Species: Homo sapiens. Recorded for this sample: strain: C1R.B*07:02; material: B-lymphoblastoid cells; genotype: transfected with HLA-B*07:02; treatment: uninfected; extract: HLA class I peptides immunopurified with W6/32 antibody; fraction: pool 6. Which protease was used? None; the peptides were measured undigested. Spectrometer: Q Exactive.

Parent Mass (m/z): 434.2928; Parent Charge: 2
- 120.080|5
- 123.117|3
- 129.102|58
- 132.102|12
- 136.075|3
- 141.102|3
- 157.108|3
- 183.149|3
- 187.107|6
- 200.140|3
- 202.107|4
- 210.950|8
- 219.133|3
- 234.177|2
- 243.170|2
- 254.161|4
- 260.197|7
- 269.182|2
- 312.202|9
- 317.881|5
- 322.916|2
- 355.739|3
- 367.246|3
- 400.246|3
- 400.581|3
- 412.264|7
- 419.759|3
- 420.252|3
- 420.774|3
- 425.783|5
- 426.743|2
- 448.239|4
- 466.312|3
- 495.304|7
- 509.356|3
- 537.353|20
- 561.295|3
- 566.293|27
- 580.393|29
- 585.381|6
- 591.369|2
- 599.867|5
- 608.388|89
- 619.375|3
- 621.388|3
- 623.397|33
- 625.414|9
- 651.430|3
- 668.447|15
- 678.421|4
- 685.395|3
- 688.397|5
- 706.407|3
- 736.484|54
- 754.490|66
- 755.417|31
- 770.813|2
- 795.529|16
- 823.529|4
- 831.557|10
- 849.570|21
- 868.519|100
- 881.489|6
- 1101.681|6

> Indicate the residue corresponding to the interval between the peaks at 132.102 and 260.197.
Between the peaks lies a gap of 128.095, matching lysine (K), for which the residue mass is 128.095.

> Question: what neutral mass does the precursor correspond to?
Applying (m/z − 1.00728) × 2 yields 866.571 Da.

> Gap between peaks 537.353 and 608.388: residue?
A residue mass of 71.037, that of alanine (A), matches the observed gap of 71.035.

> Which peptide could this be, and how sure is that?
LPRVAAKL
Assignment confidence: 0.90
Also possible: RPIQLKI (confidence 0.05)
More than one sequence is compatible with the scan.

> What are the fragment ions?
132.10 (y(1)) | 260.20 (y(2)) | 754.49 (y(7)) | 367.25 (b(3)) | 466.31 (b(4)) | 537.35 (b(5)) | 269.18 (b(5)++) | 608.39 (b(6)) | 736.48 (b(7)) | 243.17 (y(2)-NH3) | 591.37 (b(6)-NH3) | 183.15 (a(2)) | 509.36 (a(5)) | 580.39 (a(6)) | 425.78 (prec-NH3++) | 495.30 (internal PRVAA) | 623.40 (internal PRVAAK)

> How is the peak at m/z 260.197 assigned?
The ion at m/z 260.197 is y(2), corresponding to the last 2 residues (KL), charge 1+.

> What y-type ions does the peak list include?
y1, y2 and y7.

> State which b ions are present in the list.
b3, b4, b5, b6 and b7.